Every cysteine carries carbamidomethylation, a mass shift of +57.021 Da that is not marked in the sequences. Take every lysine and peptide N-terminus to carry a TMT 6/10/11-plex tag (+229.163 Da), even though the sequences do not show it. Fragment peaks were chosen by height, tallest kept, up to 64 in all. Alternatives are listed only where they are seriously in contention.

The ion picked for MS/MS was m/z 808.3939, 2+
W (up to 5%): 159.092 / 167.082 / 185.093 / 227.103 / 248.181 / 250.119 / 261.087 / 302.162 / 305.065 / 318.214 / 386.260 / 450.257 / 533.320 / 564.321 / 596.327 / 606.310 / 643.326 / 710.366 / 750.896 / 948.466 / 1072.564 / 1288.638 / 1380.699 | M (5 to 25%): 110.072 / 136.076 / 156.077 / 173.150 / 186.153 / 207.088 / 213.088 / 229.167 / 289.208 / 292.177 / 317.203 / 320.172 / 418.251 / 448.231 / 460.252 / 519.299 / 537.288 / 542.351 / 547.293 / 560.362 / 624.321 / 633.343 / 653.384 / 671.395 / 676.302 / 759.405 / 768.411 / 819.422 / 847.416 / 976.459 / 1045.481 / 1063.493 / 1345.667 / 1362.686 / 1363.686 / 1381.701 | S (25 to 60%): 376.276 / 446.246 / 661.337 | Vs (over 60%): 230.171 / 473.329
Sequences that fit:
  SETNWES[Phospho]PK | 99%
Modified residues: phosphorylation on S7
Peak assignments: 159.092 = Imm-W | 230.171 = tag ion | 289.208 = a1 | 317.203 = b1 | 376.276 = y1 | 418.251 = a2 | 446.246 = b2 | 473.329 = y2 | 519.299 = a3 | 542.351 = y3-H3PO4 | 547.293 = b3 | 633.343 = a4 | 643.326 = b4-H2O | 661.337 = b4 | 671.395 = y4-H3PO4 | 759.405 = prec-H3PO4²⁺ | 819.422 = a5 | 847.416 = b5 | 948.466 = a6 | 976.459 = b6 | 1045.481 = b7-H3PO4 | 1072.564 = y7-H3PO4

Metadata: The sample originates from Mus musculus. The sample: strain: C57BL/6J; material: pancreatic islets.